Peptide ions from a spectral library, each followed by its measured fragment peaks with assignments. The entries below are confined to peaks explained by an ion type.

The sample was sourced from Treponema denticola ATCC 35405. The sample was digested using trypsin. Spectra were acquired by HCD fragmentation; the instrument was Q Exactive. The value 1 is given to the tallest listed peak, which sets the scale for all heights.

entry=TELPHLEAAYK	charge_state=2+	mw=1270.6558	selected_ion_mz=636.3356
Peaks
129.102/0.43 (y1-H2O)
130.086/0.31 (y1-NH3)
136.076/0.33 (imm. Y)
147.113/0.51 (y1)
203.103/0.67 (a2)
207.125/0.12 (PH-CO internal)
231.098/1.00 (b2)
235.119/0.49 (PH internal)
243.133/0.07 (EL internal)
251.150/0.10 (HL internal)
310.176/0.15 (y2)
348.202/0.10 (LPH internal)
416.222/0.29 (y7 2+)
452.249/0.11 (y4)
464.748/0.19 (y8 2+)
477.246/0.15 (ELPH internal)
548.283/0.15 (PHLEA internal)
581.294/0.14 (y5)
619.320/0.24 (PHLEAA internal)
694.377/0.25 (y6)
831.436/0.16 (y7)
928.486/0.24 (y8)
ID confidence: 0.99